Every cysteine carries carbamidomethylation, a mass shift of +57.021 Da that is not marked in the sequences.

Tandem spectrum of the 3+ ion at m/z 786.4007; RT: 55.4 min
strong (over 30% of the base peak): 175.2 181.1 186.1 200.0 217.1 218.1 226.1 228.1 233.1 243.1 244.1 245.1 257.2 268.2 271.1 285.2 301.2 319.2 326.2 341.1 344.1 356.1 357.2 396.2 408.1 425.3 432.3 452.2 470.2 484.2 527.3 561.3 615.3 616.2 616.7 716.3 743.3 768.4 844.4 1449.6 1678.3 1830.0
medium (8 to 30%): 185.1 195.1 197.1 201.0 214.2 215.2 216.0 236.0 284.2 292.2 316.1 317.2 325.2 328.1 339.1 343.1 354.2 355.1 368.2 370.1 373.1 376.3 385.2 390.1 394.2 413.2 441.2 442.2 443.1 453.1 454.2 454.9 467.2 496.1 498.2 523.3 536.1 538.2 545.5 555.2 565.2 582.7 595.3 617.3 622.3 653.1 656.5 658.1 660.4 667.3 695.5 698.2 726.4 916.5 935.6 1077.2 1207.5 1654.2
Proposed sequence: M(+15.99)PYKGSVEN(+0.98)GAYKAQGVQLTAK
Probability: 50%
Also possible: M(+15.99)PYKGSVENGAYKAQGVQ(+0.98)LTAK (confidence 25%); M(+15.99)PYKGSVENGAYKAQ(+0.98)GVQLTAK (confidence 15%)
Observed mass: 2356.180 Da
Assigned peaks under the best match: y2 at 218.1 | y3 at 319.2 | y7 at 716.3 | y4 at 432.3 | a2 at 217.1 | y14 at 1449.6 | y8 at 844.4 | y2-H2O at 200.0 | b3 at 408.1 | y14(3+) at 484.2 | y15(3+) at 527.3 | b8(2+) at 454.9 | a5 at 565.2 | b4 at 536.1 | b12(2+) at 658.1 | b3-H2O or b7(2+) at 390.1

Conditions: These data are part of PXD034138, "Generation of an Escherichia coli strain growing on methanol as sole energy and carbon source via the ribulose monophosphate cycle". Material from Escherichia coli was analysed. The sample: material: cells. The digesting enzyme was trypsin. Data were collected on Orbitrap Fusion Lumos. Fragments were measured at unit resolution, so match them within 0.5 m/z.